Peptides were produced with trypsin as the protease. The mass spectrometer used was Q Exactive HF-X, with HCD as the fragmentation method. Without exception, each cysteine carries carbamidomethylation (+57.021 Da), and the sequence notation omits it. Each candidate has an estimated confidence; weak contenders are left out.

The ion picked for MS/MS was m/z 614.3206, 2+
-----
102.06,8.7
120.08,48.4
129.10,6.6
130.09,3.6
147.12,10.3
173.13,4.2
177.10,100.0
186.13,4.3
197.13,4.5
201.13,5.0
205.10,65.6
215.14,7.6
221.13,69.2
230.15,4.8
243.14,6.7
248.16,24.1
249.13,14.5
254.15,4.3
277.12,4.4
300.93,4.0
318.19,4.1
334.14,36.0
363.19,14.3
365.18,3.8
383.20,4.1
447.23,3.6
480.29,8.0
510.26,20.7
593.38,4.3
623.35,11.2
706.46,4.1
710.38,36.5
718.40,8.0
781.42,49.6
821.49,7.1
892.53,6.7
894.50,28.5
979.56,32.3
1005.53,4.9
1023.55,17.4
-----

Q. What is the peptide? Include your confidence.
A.
#1 GFELASLFDTK | 90%

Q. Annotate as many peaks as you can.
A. 102.06 imm E | 120.08 imm F | 129.10 y1-H2O | 130.09 y1-NH3 | 147.12 y1 | 173.13 int. SL-CO | 177.10 a2 | 201.13 int. SL | 205.10 b2 | 215.14 int. EL-CO | 230.15 y2-H2O | 243.14 int. EL | 248.16 y2 | 277.12 int. FE | 334.14 b3 | 363.19 y3 | 447.23 b4 | 510.26 y4 | 623.35 y5 | 710.38 y6 | 781.42 y7 | 894.50 y8 | 1005.53 y9-H2O | 1023.55 y9
Probably co-isolated: TFSADLLSFVK/2 at m/z 614.34, with 249.13 b2 | 480.29 y4 | 593.38 y5 | 706.46 y6 | 821.49 y7 | 892.53 y8 | 979.56 y9